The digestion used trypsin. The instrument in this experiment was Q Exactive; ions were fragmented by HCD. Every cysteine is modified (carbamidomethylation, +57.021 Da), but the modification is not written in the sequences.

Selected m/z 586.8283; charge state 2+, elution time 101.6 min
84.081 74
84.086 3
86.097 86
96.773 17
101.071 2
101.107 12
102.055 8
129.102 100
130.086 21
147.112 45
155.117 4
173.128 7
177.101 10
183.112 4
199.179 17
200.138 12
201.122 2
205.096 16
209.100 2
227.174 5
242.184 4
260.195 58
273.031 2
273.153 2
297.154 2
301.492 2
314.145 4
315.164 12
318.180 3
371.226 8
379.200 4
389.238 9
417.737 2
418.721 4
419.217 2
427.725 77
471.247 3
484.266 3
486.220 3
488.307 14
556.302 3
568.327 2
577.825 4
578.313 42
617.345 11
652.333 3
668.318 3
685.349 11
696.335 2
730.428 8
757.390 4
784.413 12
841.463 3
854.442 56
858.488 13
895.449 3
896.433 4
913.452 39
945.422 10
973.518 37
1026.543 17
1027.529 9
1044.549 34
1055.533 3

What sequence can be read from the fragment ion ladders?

Precursor record: m/z 586.8283 | charge 2+ | neutral mass 1171.642 Da.

y ladder from the C-terminus, baseline water + proton = 19.018:
y1 147.112: +128.094 = K
y2 260.195: +113.083 = L/I
y3 389.238: +129.043 = E
y4 488.307: +99.069 = V
y5 617.345: +129.038 = E
y6 730.428: +113.083 = L/I
y7 858.488: +128.060 = Q
y8 973.518: +115.030 = D
y9 1044.549: +71.031 = A
Last y ion to MH+: 128.10 = K

b series, read from the N-terminus, beginning at a proton (1.007):
b2 200.138: +199.131 = possibly A + K (order not shown)
b3 315.164: +115.026 = D
b5 556.302: +241.138 = possibly L/I + Q (order not shown)
b6 685.349: +129.047 = E
b7 784.413: +99.064 = V
b8 913.452: +129.039 = E
b9 1026.543: +113.091 = L/I
MH+ less water exceeds the last b ion by 128.10, corresponding to K

The assignment is KADQLEVELK, and calculation gives its mass as 1171.645 Da. Telling L from I takes more than these masses.

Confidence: 0.99
What each peak is: 147.112 y1, 260.195 y2, 389.238 y3, 488.307 y4, 617.345 y5, 730.428 y6, 858.488 y7, 973.518 y8, 1044.549 y9, 200.138 b2, 315.164 b3, 556.302 b5, 685.349 b6, 784.413 b7, 913.452 b8, 1026.543 b9, 129.102 y1-H2O, 130.086 y1-NH3, 242.184 y2-H2O, 371.226 y3-H2O, 841.463 y7-NH3, 1027.529 y9-NH3, 183.112 b2-NH3, 297.154 b3-H2O, 668.318 b6-NH3, 895.449 b8-H2O, 896.433 b8-NH3, 101.107 a1, 577.825 precursor-H2O++, 578.313 precursor-NH3++, 84.081 K-NH3 immonium, 86.097 L/I immonium, 101.071 Q immonium, 102.055 E immonium